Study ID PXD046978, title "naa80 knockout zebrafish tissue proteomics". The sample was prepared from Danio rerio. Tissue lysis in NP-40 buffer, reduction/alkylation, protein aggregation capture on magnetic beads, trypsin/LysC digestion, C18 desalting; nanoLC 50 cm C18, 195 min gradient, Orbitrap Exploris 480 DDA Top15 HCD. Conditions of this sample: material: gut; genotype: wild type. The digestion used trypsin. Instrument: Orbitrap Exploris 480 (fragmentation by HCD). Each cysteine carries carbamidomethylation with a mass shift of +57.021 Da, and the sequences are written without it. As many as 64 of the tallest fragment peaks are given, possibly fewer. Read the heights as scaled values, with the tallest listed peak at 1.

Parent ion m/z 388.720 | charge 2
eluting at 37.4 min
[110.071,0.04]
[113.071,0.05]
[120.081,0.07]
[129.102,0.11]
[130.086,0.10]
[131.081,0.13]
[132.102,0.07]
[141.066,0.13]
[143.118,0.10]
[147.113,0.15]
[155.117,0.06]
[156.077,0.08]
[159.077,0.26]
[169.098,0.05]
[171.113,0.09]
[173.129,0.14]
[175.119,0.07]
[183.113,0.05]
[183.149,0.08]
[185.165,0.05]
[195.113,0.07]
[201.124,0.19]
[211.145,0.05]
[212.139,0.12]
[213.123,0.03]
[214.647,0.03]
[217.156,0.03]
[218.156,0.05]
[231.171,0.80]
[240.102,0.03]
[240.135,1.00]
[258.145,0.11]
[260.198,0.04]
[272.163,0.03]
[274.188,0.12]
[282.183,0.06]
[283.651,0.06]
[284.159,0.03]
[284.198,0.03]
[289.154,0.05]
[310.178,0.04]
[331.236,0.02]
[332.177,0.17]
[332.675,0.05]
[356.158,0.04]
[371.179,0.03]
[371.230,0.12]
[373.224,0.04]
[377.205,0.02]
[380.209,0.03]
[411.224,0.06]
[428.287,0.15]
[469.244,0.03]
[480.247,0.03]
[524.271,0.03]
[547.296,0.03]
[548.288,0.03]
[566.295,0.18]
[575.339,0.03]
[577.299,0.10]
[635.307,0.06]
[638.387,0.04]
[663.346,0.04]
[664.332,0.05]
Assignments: 156.077 -> y(1); 356.158 -> y(3); 469.244 -> y(4); 566.295 -> y(5); 283.651 -> y(5)++; 663.346 -> y(6); 332.177 -> y(6)++; 211.145 -> b(2); 548.288 -> y(5)-H2O; 183.149 -> a(2); 380.209 -> p-NH3++; 110.071 -> Imm-H
Suggested sequence: IPPLAEH
Match confidence: more likely than not